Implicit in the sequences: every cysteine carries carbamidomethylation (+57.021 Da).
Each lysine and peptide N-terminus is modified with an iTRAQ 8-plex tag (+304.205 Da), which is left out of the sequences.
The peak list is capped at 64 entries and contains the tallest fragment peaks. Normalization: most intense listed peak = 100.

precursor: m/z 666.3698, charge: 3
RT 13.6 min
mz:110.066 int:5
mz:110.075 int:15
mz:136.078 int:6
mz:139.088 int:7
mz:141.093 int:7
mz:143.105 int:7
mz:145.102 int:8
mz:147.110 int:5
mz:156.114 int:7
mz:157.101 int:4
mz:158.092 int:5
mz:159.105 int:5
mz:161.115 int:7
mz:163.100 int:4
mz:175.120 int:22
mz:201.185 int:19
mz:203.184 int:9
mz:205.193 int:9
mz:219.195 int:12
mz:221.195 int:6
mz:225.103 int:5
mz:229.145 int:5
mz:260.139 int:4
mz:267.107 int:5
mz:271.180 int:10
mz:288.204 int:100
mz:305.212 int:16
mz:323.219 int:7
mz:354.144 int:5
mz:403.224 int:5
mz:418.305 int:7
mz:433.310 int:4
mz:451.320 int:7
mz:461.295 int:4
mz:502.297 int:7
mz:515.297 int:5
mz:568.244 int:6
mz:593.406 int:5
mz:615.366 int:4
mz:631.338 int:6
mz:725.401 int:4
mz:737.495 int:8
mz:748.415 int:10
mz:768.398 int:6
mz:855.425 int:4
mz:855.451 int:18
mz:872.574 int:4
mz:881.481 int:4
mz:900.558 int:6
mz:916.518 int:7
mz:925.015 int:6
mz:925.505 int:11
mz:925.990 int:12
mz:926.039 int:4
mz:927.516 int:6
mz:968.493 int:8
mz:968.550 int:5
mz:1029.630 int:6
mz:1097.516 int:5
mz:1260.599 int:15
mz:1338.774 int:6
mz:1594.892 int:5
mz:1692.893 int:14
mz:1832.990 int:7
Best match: KYELSHEVDLR
Chance of being right: 99%
Other candidates: none
Mods: only the fixed ones; Elemental formula: C75[13C]14H145N23[15N]2O26; Theoretical neutral mass: 1996.1203 Da; Explained intensity: 51%; Bond coverage: 10 of 10
Assigned peaks:
136.078  imm(Y)
158.092  y1-NH3
175.120  y1
267.107  int HE
271.180  y2-NH3
288.204  y2
305.212  tag ion
403.224  y3
502.297  y4
615.366  b5^2
631.338  y5
737.495  b1
748.415  b7^2
768.398  y6
855.425  y7
855.451  b9^2
872.574  a2
900.558  b2
968.493  y8
1029.630  b3
1260.599  y10
1594.892  b8
1692.893  b9-NH3

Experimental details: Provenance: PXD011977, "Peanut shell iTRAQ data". The biological material was derived from Arachis hypogaea. Experimental condition: run type: fraction series; material: shell; extract: high-pH reversed-phase peptide fraction; itraq channels: mixed treatment conditions. Enzyme: trypsin. For these measurements the instrument was TripleTOF 5600.